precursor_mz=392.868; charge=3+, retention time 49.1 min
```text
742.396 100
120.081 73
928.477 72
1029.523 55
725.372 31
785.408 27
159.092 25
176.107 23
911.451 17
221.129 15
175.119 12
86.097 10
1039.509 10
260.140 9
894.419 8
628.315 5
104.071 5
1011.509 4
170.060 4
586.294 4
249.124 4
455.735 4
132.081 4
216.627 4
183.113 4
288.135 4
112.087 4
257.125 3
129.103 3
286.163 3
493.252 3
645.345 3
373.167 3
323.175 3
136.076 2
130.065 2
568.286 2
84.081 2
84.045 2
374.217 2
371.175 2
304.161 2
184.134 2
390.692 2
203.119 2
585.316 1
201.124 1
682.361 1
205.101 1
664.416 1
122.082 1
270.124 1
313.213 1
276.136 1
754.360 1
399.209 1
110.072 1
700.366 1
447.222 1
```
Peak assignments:
y1 +R	175.119
y2 +E	304.161
y5 +GQR	645.345
y5++	323.175
y6 +P	742.396
y7 +W	928.477
y8 +T	1029.523
b2 +FT	249.124
y5-NH3	628.315
y6-NH3	725.372
y7-NH3	911.451
y7-H2O++	455.735
y8-H2O	1011.509
a2	221.129
int TW-CO	260.140
int TW-H2O	270.124
int TW	288.135
int PGQRE	568.286
imm(E-H2O)	84.045
imm(R-NH3)	112.087
imm(F)	120.081
imm(W)	159.092
Candidate sequences:
1. FTWPGQRER (prob. 99%)
Calculated monoisotopic mass: 1175.5836 Da; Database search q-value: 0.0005; Species: Homo sapiens; Precursor neutral mass: 1175.582 Da

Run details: Source organism: Homo sapiens. Sample conditions: extract: MHC class I immunoprecipitated peptides. The peptides were measured without protease digestion. Acquired on orbitrap.